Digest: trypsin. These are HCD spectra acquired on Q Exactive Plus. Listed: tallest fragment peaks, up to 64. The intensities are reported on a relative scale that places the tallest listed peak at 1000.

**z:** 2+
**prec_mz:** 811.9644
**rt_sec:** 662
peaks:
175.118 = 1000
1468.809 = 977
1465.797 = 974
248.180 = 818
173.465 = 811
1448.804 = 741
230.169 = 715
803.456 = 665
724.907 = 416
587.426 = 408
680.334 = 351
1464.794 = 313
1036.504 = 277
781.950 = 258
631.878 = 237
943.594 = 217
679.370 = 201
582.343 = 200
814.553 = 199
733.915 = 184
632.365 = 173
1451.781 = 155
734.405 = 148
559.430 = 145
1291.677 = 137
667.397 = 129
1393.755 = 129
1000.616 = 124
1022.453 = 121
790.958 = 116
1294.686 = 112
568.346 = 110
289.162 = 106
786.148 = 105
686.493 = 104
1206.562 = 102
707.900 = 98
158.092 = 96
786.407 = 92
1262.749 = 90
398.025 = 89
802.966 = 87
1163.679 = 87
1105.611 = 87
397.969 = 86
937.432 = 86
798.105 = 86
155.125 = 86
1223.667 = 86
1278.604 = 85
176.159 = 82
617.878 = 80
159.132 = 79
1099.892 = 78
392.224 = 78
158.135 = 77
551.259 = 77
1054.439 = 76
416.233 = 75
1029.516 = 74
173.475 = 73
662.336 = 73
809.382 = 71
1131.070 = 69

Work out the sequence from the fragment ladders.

A neutral mass of 1621.914 Da follows from the precursor at m/z 811.9644 with charge 2+.

From a start of water plus a proton (19.018), the y ions read from the C-terminal end:
y1 175.118: +156.100 = R
y? 680.334: +505.216 = unidentified residues
y? 809.382: +129.048 = E
y? 937.432: +128.050 = Q
y? 1036.504: +99.072 = V
Final y -> MH+: 586.42 = K(+229.16) with the terminal +229.16

b series read N-terminus first; origin at a proton (1.007):
b1 587.426: +586.419 = K(+229.16) with the terminal +229.16
b2 686.493: +99.067 = V
b3 814.553: +128.060 = Q
b4 943.594: +129.041 = E
b5 1000.616: +57.022 = G
b6 1163.679: +163.063 = Y
b7 1262.749: +99.070 = V
b9 1448.804: +186.055 = possibly A + D, or E + G (order not shown)
Delta mass, final b ion to full peptide (MH+ minus water): 156.11 = R

Together the steps give [+229.1629]-K[+229.1629]VQEGYV<gap 186.055>R, with each open stretch written as its mass.

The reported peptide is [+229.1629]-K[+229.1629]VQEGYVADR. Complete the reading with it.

- AD: calculated 186.064, observed 186.055
Its calculated mass is 1621.919 Da, and the precursor gives 1621.914.

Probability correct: 0.99
Labelled peaks: y1-NH3 (158.092); y1 (175.118); intact tag (230.169); a1 (559.430); b6²⁺ (582.343); b1 (587.426); b7²⁺ (631.878); b8²⁺ (667.397); y6 (680.334); b2 (686.493); b9²⁺ (724.907); p-H2O²⁺ (802.966); p-NH3²⁺ (803.456); y7 (809.382); b3 (814.553); y8 (937.432); b4 (943.594); b5 (1000.616); y9 (1036.504); b6 (1163.679); b7 (1262.749); b9 (1448.804)